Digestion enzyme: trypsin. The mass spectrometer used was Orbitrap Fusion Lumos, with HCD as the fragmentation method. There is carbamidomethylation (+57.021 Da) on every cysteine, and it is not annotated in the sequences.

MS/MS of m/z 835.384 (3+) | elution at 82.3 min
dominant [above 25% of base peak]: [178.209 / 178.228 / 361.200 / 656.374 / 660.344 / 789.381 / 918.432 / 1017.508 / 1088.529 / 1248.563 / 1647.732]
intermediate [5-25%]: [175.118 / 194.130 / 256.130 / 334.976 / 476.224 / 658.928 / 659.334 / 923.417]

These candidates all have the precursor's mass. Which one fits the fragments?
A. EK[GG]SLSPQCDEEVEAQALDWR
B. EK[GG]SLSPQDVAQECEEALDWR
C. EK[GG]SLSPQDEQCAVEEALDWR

C

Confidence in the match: 0.99
Ions assigned:
175.118	y1
361.200	y2
476.224	y3
659.334	b5
660.344	y5
789.381	y6
918.432	y7
923.417	y15^2
1017.508	y8
1088.529	y9
1248.563	y10